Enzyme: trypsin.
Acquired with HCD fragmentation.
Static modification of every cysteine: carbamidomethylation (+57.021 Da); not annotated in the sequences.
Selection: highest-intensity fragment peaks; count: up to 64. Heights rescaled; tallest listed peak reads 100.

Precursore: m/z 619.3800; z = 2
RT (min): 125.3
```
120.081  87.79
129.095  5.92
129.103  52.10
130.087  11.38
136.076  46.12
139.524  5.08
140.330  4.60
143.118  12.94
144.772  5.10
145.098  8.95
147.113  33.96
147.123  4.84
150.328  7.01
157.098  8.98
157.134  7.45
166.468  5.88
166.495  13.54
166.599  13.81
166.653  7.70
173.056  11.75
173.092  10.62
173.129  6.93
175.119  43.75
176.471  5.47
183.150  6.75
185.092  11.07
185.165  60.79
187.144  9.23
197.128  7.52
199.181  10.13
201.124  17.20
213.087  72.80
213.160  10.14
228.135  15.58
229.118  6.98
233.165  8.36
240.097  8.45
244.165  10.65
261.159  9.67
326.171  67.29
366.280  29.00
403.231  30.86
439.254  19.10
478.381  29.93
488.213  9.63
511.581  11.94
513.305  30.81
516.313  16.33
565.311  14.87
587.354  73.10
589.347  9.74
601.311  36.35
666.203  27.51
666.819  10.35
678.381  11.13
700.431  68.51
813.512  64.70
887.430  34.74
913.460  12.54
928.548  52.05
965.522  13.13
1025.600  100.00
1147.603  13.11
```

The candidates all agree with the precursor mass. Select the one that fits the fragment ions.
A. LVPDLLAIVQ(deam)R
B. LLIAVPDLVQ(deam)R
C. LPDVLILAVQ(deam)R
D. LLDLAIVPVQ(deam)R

A (LVPDLLAIVQ(deam)R). Looking at matched b and y ions, we get 10 for A, 3 for B, 6 for C and 2 for D.

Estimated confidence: 99%
Peak identities:
mz,ion
175.119,y1 +R
403.231,y3 +VQ(deam)
516.313,y4 +I
587.354,y5 +A
700.431,y6 +L
813.512,y7 +L
928.548,y8 +D
1025.600,y9 +P
513.305,y9^2
213.160,b2 +LV
185.165,a2
326.171,int. PDL
439.254,int. PDLL